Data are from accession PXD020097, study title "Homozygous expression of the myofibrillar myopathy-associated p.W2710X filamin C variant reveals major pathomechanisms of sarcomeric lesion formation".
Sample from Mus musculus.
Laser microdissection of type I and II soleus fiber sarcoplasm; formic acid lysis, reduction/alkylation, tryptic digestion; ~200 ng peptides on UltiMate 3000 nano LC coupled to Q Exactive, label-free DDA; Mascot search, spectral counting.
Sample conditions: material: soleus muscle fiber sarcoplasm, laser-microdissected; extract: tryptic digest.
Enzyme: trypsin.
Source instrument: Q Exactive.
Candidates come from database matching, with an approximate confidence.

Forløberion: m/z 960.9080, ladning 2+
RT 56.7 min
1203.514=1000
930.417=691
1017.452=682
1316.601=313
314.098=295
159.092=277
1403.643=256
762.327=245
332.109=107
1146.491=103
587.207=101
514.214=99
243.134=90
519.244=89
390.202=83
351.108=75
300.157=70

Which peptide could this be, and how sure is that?
DSEWSLGESPAGGEEQDK (prob. 0.99)

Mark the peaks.
390.202 = y3 | 519.244 = y4 | 762.327 = y7 | 930.417 = y9 | 1017.452 = y10 | 1146.491 = y11 | 1203.514 = y12 | 1316.601 = y13 | 1403.643 = y14 | 332.109 = b3 | 314.098 = b3-18 | 587.207 = b5-18 | 300.157 = internal LGE | 159.092 = immonium W

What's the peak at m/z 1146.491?
m/z: 1146.491 | Ion: y11 | Description: the last 11 residues (ESPAGGEEQDK), charge 1+

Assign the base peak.
Ion: y12. m/z: 1203.514. Corresponds to the last 12 residues (GESPAGGEEQDK), charge 1+.

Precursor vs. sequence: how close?
The theoretical value, m/z 960.9083, yields a relative error of -0.3 ppm.

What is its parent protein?
MyBP-C slow (Mybpc1, G0YZM8), residues 58 to 75.